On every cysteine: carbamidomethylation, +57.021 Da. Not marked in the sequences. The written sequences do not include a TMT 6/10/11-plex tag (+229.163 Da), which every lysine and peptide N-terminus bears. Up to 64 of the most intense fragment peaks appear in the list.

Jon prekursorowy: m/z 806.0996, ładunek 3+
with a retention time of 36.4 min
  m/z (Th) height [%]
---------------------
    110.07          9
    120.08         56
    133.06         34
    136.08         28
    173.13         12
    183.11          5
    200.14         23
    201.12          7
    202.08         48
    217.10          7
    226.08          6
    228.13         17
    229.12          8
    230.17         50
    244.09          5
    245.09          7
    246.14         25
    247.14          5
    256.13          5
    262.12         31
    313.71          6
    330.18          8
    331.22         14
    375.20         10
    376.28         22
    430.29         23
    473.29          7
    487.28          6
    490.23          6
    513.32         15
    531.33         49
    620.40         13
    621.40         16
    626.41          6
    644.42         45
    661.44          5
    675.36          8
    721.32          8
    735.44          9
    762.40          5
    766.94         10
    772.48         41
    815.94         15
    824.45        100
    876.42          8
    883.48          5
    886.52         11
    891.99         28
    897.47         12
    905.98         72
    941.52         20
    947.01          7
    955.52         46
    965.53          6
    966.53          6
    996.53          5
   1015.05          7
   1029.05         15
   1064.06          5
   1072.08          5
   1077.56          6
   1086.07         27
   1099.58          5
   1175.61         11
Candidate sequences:
1) TVTLQNSSDKDYVFNLN	very high
Mods: only the fixed ones | Elemental formula: C101[13C]8H172N24[15N]2O35 | Error: +3.4 ppm | Share of listed intensity explained: 73% | Backbone bonds with an ion: 14 of 16 | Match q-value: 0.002
Ions assigned: 133.06 y1, 246.14 y2, 331.22 b1, 430.29 b2, 531.33 b3, 644.42 b4, 772.48 b5, 886.52 b6, 1175.61 b9, 766.94 b10²⁺, 824.45 b11²⁺, 905.98 b12²⁺, 955.52 b13²⁺, 1029.05 b14²⁺, 1086.07 b15²⁺, 228.13 y2-H2O, 229.12 y2-NH3, 490.23 y4-NH3, 513.32 b3-H2O, 626.41 b4-H2O, 815.94 b11-NH3²⁺, 897.47 b12-NH3²⁺, 947.01 b13-NH3²⁺, 1077.56 b15-NH3²⁺, 173.13 int. VT-CO, 183.11 int. VT-H2O, 201.12 int. VT, 247.14 int. VF, 262.12 int. FN, 375.20 int. FNL, 473.29 int. DK, 675.36 int. SDKD, 120.08 imm(F), 136.08 imm(Y), 230.17 tag ion

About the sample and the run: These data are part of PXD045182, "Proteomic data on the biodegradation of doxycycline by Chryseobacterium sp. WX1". The material is from Chryseobacterium sp. P567. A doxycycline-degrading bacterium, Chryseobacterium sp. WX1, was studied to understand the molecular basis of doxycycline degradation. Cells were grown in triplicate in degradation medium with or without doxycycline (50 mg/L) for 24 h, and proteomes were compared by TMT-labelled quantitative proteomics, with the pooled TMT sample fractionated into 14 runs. Sample conditions: strain: WX1; material: cells; time: 24 h; medium: doxycycline degradation medium. Proteolysis: trypsin. The instrument was Orbitrap Exploris 480, and the fragmentation method was HCD.